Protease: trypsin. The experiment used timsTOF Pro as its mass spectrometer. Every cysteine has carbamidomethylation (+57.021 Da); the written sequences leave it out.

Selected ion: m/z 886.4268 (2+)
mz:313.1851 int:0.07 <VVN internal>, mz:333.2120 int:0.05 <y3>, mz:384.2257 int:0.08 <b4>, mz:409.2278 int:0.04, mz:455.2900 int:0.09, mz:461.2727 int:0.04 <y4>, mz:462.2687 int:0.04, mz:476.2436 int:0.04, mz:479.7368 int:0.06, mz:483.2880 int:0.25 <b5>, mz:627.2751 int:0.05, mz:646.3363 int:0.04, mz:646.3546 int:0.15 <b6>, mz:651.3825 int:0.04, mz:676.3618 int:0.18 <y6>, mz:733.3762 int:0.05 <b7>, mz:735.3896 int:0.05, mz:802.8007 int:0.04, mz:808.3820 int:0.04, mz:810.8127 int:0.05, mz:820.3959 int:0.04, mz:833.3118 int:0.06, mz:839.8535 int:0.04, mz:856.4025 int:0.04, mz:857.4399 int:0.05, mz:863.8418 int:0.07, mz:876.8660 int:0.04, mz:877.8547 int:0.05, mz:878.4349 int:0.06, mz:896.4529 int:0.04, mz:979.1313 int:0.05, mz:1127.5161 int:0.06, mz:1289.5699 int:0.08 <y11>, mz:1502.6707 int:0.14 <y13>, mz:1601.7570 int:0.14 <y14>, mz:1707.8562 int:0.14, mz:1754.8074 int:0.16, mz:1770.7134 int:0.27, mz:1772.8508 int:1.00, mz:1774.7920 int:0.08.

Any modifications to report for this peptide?
Yes. Reportable: oxidation on M10.

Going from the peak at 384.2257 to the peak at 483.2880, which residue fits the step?
Gap 99.0623: valine (V), residue mass 99.0684.

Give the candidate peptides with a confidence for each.
  AVVNVYSSEM[Oxidation]TNQSVK (confidence 0.99)